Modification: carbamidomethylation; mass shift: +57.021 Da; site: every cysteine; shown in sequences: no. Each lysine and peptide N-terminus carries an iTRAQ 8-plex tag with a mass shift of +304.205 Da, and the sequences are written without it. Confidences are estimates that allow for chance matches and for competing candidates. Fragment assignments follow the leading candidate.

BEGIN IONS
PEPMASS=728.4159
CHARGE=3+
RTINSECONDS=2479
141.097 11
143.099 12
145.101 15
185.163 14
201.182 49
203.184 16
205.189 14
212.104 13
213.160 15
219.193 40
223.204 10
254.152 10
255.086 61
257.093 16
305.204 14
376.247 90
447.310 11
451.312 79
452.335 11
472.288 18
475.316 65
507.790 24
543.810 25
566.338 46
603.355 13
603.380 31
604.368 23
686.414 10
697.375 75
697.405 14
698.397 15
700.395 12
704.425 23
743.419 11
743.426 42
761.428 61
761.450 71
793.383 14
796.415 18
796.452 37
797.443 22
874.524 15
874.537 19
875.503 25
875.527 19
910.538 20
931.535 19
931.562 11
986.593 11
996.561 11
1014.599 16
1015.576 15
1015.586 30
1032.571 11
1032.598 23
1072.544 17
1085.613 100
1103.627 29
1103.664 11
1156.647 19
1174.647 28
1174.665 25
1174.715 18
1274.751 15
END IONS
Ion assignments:
- 451.312: y1
- 566.338: y2
- 697.375: y3
- 796.452: y4
- 376.247: b1
- 475.316: b2
- 603.380: b3
- 704.425: b4
- 761.450: b5
- 874.524: b6
- 931.562: b7
- 1032.598: b8
- 1103.627: b9
- 1174.665: b10
- 686.414: b4-H2O
- 743.426: b5-H2O
- 1014.599: b8-H2O
- 1015.576: b8-NH3
- 1085.613: b9-H2O
- 1156.647: b10-H2O
- 185.163: int VI-CO
- 213.160: int VI
- 875.527: b6 M+1
Hits:
1) AVQTGLGTAAVIVMDK picked at isotope +1 (confidence 0.90)
Theoretical neutral mass: 2181.2652 Da; Bonds covered: 14 of 15; Species: Arachis hypogaea; Observed mass: 2182.226 Da (M+1 peak); Order not fixed by the main ion series: V11-I12

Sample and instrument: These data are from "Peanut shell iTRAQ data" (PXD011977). The analysed material came from Arachis hypogaea. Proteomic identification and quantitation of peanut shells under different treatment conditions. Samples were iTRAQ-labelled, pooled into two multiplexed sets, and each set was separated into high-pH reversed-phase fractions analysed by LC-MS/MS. Recorded for this sample: run type: fraction series; material: shell; extract: high-pH reversed-phase peptide fraction; itraq channels: mixed treatment conditions. Proteolysis: trypsin. MS used: TripleTOF 5600.